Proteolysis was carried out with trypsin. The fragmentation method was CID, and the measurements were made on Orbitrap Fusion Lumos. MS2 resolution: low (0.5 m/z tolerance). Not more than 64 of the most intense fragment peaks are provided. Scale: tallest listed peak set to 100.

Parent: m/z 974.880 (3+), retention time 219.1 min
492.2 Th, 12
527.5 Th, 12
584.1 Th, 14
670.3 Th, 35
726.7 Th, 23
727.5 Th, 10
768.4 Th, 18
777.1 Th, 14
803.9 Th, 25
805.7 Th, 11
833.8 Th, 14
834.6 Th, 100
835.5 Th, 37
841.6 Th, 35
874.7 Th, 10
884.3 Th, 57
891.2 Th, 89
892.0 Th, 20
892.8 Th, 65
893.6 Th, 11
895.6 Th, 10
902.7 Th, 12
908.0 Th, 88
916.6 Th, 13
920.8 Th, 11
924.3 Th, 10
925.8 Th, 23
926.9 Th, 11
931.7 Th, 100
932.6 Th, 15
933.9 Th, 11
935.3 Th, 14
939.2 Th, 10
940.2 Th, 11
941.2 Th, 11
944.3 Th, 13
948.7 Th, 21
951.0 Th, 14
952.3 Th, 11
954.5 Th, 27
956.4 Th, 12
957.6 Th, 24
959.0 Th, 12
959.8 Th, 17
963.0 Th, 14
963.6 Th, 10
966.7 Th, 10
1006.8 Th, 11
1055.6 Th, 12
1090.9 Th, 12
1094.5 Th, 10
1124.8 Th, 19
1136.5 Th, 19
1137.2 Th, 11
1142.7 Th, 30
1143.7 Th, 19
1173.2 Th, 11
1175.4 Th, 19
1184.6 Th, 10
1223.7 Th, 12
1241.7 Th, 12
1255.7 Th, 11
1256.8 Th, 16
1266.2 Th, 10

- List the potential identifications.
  {"[TMT6plex]-GK[TMT6plex]PAVAALGDLTDLPTYEHIQAAL": 0.99}

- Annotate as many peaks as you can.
  1142.7 [y10], 1255.7 [y11], 1006.8 [y19^2+], 527.5 [b7^2+], 584.1 [b8^2+], 1223.7 [b9], 670.3 [b10^2+], 726.7 [b11^2+], 777.1 [b12^2+], 834.6 [b13^2+], 891.2 [b14^2+], 884.3 [b21^3+], 908.0 [b22^3+], 841.6 [b20^3+ or y15-H2O^2+], 1143.7 [y10 M+1]

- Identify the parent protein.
  Mitochondrial-processing peptidase subunit alpha (Pmpca, P20069), residues 486 to 509.

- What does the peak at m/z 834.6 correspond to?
  The ion observed at m/z 834.6 is b13^2+. It represents the first 13 residues (GKPAVAALGDLTD), charge 2+.

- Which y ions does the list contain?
  y10, y11 and y19.

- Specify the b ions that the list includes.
  b7, b8, b9, b10, b11, b12, b13, b14, b21 and b22.